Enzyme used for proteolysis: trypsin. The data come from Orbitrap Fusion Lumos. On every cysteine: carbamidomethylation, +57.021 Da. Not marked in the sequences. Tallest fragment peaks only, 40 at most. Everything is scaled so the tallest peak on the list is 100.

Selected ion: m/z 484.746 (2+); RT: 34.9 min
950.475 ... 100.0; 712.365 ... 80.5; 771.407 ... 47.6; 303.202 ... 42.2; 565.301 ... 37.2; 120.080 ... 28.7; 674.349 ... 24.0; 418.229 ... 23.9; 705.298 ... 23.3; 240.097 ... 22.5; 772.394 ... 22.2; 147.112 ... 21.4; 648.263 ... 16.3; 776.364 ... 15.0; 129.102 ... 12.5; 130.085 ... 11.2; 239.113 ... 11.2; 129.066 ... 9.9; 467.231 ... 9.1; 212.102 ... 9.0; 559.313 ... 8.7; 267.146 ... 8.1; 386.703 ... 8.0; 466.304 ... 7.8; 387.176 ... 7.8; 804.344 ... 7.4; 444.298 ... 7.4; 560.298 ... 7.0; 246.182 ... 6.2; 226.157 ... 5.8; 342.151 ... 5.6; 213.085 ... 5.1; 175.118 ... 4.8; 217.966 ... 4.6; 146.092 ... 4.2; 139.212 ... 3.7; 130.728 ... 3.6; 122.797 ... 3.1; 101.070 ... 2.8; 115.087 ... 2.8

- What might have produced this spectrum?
  QQFFDGVK
Match probability: 99%
Other possibilities: -

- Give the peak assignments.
  a1 101.070 | imm. F 120.080 | y1-H2O 129.102 | y1-NH3 130.085 | y1 147.112 | b2-H2O 239.113 | b2-NH3 240.097 | y2 246.182 | y3 303.202 | y4 418.229 | y5 565.301 | b6-H2O 705.298 | y6 712.365

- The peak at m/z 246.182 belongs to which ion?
  Ion y2 is the peak at m/z 246.182: the last 2 residues (VK), charge 1+.